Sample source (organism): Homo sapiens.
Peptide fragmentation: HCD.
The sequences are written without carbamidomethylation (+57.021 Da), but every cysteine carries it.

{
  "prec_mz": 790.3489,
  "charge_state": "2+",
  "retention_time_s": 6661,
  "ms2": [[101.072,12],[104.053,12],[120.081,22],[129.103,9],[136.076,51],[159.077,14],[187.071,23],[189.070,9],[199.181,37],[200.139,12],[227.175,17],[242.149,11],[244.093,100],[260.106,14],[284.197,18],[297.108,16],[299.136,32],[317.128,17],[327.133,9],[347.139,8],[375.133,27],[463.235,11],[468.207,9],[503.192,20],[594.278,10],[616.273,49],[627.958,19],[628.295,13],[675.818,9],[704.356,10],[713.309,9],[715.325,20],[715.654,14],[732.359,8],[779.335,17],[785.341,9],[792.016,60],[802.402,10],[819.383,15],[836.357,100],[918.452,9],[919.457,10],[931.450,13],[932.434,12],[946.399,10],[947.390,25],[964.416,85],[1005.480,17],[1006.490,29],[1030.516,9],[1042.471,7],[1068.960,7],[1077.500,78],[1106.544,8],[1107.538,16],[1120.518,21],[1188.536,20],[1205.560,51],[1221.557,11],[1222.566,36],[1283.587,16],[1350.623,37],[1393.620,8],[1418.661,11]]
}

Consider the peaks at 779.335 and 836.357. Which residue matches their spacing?
A difference of 57.022 is observed; it matches glycine (G), residue mass 57.021.

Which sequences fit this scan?
DAGMQLQGYRYYD, 0.99

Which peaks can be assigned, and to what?
244.093 b3, 836.357 y6, 964.416 b9, 1077.500 y8, 136.076 Imm-Y, 1205.560 y9, 616.273 b6, 375.133 b4, 947.390 b9-NH3, 187.071 b2, 1120.518 b10, 503.192 b5, 1188.536 y9-NH3, 779.335 y5, 317.128 int GMQ, 1283.587 b11, 297.108 y2, 260.106 int MQ, 159.077 a2, 104.053 Imm-M, 101.072 Imm-Q, 242.149 int QL, 594.278 y9-H2O++, 327.133 int YY, 189.070 int GM, 347.139 a4, 1393.620 y11

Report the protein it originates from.
Aspartate aminotransferase, mitochondrial (GOT2, P00505), residues 171 to 183.

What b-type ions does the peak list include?
b2, b3, b4, b5, b6, b9, b10 and b11.

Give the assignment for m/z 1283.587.
m/z 1283.587 is b11: the first 11 residues (DAGMQLQGYRY), charge 1+.